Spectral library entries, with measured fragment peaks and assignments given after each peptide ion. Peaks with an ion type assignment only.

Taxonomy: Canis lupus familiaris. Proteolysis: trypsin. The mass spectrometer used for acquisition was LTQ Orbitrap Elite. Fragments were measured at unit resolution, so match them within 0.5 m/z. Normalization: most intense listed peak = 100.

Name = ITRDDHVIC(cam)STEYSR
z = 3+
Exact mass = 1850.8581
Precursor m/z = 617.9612
(369.89, 45) <b6++>;
(419.32, 100) <b7++>;
(425.29, 16) <y3>;
(451.81, 6) <y7++>;
(475.77, 42) <b8++>;
(486.20, 11) <b4>;
(508.17, 21) <y8++>;
(655.34, 15) <y5>;
(684.11, 6) <y11++>;
(714.59, 16) <b12++>;
(720.37, 7) <b6-H2O>;
(738.42, 32) <b6>;
(739.36, 19) <b6 iso1>;
(742.30, 44) <y6>;
(743.43, 13) <y6 iso1>;
(819.68, 12) <y13++>;
(837.47, 30) <b7>;
(838.48, 13) <b7 iso1>;
(902.31, 73) <y7>;
(903.45, 36) <y7 iso1>;
(950.53, 17) <b8>;
(1015.38, 42) <y8>;
(1016.43, 18) <y8 iso1>
How sure: secure

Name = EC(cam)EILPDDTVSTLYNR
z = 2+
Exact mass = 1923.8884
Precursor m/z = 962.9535
(401.15, 7) <b3-H2O>;
(514.23, 4) <b4-H2O>;
(565.25, 3) <y4>;
(627.35, 10) <b5-H2O>;
(645.38, 8) <b5>;
(697.40, 7) <y12++>;
(753.36, 5) <y6>;
(852.32, 6) <y7>;
(857.46, 9) <b7>;
(898.68, 5) <y15++>;
(944.50, 12) <a8>;
(953.69, 15) <y8>;
(1172.50, 5) <b10>;
(1280.64, 100) <y11>;
(1342.73, 3) <b12-H2O>;
(1393.67, 17) <y12>;
(1455.67, 3) <b13-H2O>;
(1473.65, 3) <b13>
How sure: secure

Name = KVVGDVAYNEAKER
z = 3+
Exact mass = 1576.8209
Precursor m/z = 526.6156
(175.12, 9) <y1>;
(455.36, 10) <y7++>;
(490.74, 22) <y8++>;
(499.13, 34) <b5>;
(503.44, 13) <y4>;
(540.43, 17) <y9++>;
(626.60, 34) <y11++>;
(652.47, 8) <b7-NH3>;
(676.06, 100) <y12++>;
(725.51, 92) <y13++>;
(746.31, 11) <y6>
How sure: secure

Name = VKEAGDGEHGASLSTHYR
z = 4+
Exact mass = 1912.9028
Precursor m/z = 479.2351
(228.10, 7) <b2>;
(357.11, 3) <b3>;
(439.04, 24) <y12+++>;
(496.31, 8) <y9++ or y14+++>;
(520.03, 10) <y15+++>;
(557.13, 100) <y16-H2O+++>;
(563.27, 10) <y16+++>;
(576.32, 3) <y4>;
(600.34, 7) <b6>;
(601.25, 2) <b6 iso1>;
(663.34, 4) <y5>;
(743.86, 2) <y14++>
How sure: secure

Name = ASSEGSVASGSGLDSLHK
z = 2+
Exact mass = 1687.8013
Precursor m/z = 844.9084
(284.09, 6) <y2>;
(484.23, 17) <y4>;
(581.38, 6) <y5-H2O>;
(582.25, 17) <y5-NH3>;
(599.42, 13) <y5>;
(618.33, 8) <b7>;
(671.39, 16) <b8-H2O>;
(712.37, 7) <y6>;
(722.54, 7) <y15++>;
(765.89, 11) <y16++>;
(769.53, 17) <y7>;
(770.47, 8) <y7 iso1>;
(800.58, 11) <y17-H2O++>;
(856.51, 14) <y8>;
(913.43, 34) <y9>;
(914.52, 15) <y9 iso1>;
(982.68, 7) <y10-H2O>;
(1000.46, 65) <y10>;
(1001.50, 25) <y10 iso1>;
(1053.59, 13) <y11-H2O>;
(1071.48, 100) <y11>;
(1072.55, 56) <y11 iso1>;
(1170.76, 27) <y12>;
(1171.70, 20) <y12 iso1>;
(1205.62, 6) <b14>;
(1257.60, 7) <y13>;
(1314.72, 13) <y14>;
(1542.68, 7) <b17>
How sure: secure